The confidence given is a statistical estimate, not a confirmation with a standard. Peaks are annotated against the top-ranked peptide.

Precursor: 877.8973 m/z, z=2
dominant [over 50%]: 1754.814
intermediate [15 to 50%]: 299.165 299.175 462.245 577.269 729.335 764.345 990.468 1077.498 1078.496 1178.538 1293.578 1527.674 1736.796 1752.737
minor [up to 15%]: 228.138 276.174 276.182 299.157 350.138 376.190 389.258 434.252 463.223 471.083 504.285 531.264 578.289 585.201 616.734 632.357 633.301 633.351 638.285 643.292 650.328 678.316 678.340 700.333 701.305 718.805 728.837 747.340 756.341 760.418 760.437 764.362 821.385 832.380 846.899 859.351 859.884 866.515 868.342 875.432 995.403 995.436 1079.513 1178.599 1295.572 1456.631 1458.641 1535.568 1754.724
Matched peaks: 276.174: y2 +TR, 389.258: y3 +I, 504.285: y4 +D, 632.357: y5 +Q, 760.418: y6 +Q, 875.432: y7 +D, 990.468: y8 +D, 1077.498: y9 +S, 1178.538: y10 +T, 1293.578: y11 +D, 1456.631: y12 +Y, 728.837: y12++, 1527.674: y13 +A, 764.345: y13++, 228.138: b2 +[Carbamidomethyl]-GL, 299.175: b3 +A, 462.245: b4 +Y, 577.269: b5 +D, 678.316: b6 +T, 995.403: b9 +SDD, 638.285: y11-H2O++, 747.340: b7-H2O, 1754.814: parent, 350.138: internal AYD, 463.223: internal LAYD, 1078.496: y9 M+1
Sequence: [Carbamidomethyl]-GLAYDTSDDQQDITR
Est. probability: 0.75
Observed mass: 1753.780 Da

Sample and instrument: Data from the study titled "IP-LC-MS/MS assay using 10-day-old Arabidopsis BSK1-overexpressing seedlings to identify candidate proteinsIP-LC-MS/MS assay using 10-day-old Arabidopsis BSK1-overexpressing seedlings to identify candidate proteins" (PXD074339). In terms of species, the sample is from Arabidopsis thaliana. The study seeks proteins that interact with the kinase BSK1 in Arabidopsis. Sample conditions: material: seedlings; time: 10 days; extract: anti-GFP immunoprecipitation. The proteins had been digested by trypsin. The measurements used timsTOF Pro as the mass spectrometer and CID for fragmentation.